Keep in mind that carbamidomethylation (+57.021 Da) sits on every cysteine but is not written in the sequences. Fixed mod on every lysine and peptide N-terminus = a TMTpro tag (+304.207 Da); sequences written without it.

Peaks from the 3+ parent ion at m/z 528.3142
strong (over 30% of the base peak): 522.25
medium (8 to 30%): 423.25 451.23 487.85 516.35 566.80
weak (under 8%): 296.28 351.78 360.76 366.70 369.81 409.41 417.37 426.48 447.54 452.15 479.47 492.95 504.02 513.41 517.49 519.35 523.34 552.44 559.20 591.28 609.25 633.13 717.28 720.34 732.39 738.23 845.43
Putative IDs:
1. DVNVIEGTK | 99%
PTMs: only the fixed ones; Elemental formula: C57[13C]14H121N13[15N]4O22; Bonds covered: 5 of 8; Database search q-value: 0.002; Species: Homo sapiens; Observed mass: 1581.921 Da
Matched peaks:
360.76 y4-18(2+)
366.70 b4(2+)
417.37 y5-18(2+)
423.25 b5(2+)
451.23 y1
452.15 y1 13C
487.85 b6(2+)
516.35 b7(2+)
522.25 p-18(3+)
552.44 y2
566.80 b8(2+)
591.28 y3-18
609.25 y3
720.34 y4-18
732.39 b4
738.23 y4
845.43 b5

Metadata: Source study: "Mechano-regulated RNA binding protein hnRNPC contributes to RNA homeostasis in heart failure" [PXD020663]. organism=Homo sapiens. Proteolysis: trypsin. Tandem mass spectra were obtained on Orbitrap Fusion Lumos by means of CID fragmentation. Fragment masses are of low resolution, good to about 0.5 m/z.